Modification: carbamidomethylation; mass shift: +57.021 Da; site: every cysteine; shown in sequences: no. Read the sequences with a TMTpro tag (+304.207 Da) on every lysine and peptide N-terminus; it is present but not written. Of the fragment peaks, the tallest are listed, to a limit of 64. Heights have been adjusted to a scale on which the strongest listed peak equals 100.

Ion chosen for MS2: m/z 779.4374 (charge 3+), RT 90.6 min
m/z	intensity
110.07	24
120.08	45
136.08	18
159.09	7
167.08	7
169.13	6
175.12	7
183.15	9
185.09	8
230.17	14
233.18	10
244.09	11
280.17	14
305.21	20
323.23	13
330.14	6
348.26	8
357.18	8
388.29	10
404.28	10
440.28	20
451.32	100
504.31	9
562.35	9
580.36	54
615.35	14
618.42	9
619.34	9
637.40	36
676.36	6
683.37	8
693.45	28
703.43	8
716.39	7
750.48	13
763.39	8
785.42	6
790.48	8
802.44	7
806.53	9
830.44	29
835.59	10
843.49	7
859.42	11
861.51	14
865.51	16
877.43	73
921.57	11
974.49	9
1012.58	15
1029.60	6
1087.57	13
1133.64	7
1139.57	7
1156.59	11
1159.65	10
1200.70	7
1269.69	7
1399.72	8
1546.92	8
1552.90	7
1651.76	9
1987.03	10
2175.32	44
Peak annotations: 451.32: y1 | 580.36: y2 | 693.45: y3 | 806.53: y4 | 504.31: b2 | 619.34: b3 | 676.36: b4 | 763.39: b5 | 877.43: b6 | 974.49: b7 | 1087.57: b8 | 562.35: y2-H2O | 859.42: b6-H2O | 1156.59: b9-H2O | 348.26: a1 | 357.18: int(LQD) | 305.21: intact tag
Best candidate: AQDGSNPLSLQDLIEK
Confidence: 0.99
PTMs: only the fixed ones | Calculated mass: 2335.2880 Da | Precursor error: +1.0 ppm | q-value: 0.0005 | Precursor neutral mass: 2335.290 Da | Order not fixed by the main ion series: A1-Q2, S9-D12

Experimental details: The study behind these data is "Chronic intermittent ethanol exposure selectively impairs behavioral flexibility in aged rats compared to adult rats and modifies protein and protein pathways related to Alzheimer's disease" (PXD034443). Source species: Rattus norvegicus. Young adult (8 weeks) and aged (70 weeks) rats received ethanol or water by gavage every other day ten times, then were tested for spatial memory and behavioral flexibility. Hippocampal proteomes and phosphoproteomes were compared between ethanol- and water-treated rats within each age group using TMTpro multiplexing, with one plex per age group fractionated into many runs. The sample: material: hippocampus; time: aged (70 weeks old at start); tmt mix: ethanol gavage and water gavage rats; fraction: 1. Proteolysis was carried out with trypsin. Mass spectrometer used: Q Exactive HF.